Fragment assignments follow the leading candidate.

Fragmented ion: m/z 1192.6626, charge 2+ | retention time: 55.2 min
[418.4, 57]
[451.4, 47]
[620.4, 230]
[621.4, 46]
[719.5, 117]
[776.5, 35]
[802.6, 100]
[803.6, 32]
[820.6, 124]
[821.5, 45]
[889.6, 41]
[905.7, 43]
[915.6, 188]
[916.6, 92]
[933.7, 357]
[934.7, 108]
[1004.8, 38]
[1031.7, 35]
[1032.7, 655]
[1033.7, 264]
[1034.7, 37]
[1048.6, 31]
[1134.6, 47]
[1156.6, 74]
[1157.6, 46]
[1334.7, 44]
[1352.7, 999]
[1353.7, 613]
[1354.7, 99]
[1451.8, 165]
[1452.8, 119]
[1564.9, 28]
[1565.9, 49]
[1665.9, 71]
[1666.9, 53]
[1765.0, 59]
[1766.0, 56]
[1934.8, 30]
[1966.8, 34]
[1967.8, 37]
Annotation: 451.4 y1 +K(itraq8), 1156.6 y7, 1352.7 y9 +PV, 1451.8 y10 +V, 1564.9 y11 +L, 1665.9 y12 +T, 1765.0 y13 +V, 418.4 b1 +(itraq8)-L, 620.4 b3 +SD, 719.5 b4 +V, 820.6 b5 +T, 933.7 b6 +L, 1032.7 b7 +V, 1334.7 y9-H2O, 802.6 b5-H2O, 915.6 b6-H2O, 905.7 a6, 1004.8 a7, 621.4 b3 13C, 803.6 b5-H2O 13C, 821.5 b5 13C, 916.6 b6-H2O 13C, 934.7 b6 13C, 1033.7 b7 13C, 1157.6 y7 13C, 1353.7 y9 13C, 1452.8 y10 13C, 1666.9 y12 13C, 1766.0 y13 13C
Sequences that fit:
1. (itraq8)-LSDVTLVPVSC(cam)SELEK(itraq8) | secure, 99%
Modified residues: an iTRAQ 8-plex tag on the N-terminus, carbamidomethylation on C11 and an iTRAQ 8-plex tag on K16 | Theoretical neutral mass: 2383.3130 Da | Backbone bonds with an ion: 8 of 15 | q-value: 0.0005 | From protein: Putative hydrolase DDAH2 (Ddah2, Q6MG60) | Neutral mass: 2383.311 Da

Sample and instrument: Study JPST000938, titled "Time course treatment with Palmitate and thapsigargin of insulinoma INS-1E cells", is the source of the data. Taxonomy: Rattus rattus. Sample conditions: material: INS-1E insulinoma cells; strain: INS-1E. Protease used: trypsin. Mass spectrometer LTQ Orbitrap Velos, fragmentation CID. Fragment m/z values are accurate only to about 0.5.